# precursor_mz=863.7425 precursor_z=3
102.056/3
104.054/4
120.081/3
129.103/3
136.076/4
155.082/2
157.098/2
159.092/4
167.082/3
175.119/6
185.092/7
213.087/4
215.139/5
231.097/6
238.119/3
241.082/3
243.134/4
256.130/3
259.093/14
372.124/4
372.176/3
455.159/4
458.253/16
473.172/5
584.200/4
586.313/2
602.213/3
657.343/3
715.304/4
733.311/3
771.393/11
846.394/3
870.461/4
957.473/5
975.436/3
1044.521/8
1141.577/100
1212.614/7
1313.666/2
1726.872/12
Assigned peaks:
* 175.119 = y1
* 458.253 = y3
* 586.313 = y4
* 657.343 = y5
* 771.393 = y6
* 870.461 = y7
* 1044.521 = y9
* 1141.577 = y10
* 1212.614 = y11
* 1313.666 = y12
* 259.093 = b2
* 733.311 = b6
* 846.394 = b7
* 975.436 = b8
* 241.082 = b2-H2O
* 372.124 = b3-H2O
* 473.172 = b4-H2O
* 602.213 = b5-H2O
* 715.304 = b6-H2O
* 102.056 = a1
* 231.097 = a2
* 157.098 = int. PS-CO
* 167.082 = int. PS-H2O
* 185.092 = int. PS
* 215.139 = int. EI-CO
* 238.119 = int. APS-H2O
* 243.134 = int. EI
* 256.130 = int. APS
* 372.176 = int. LEE
* 104.054 = Imm-M
* 159.092 = Imm-W
Possible identities:
* EEMTEILEEATTAPSSVNAQPWR | 0.99
Chemical formula: C110H173N29O41S; Mass error: -0.3 ppm; Backbone bonds with an ion: 14 of 22; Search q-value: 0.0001; Species: Bacillus subtilis; Measured neutral mass: 2588.206 Da; Stretches of unproven order: M3-I6, E9-T11, P21-W22

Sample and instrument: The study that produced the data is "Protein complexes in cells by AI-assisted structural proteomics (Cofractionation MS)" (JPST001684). In terms of species, the sample is from Bacillus subtilis subsp. subtilis str. 168. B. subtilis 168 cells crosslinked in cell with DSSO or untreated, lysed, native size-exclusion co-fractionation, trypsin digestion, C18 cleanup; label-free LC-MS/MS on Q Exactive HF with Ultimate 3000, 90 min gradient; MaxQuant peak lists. Experimental condition: strain: 168. The digestion used trypsin.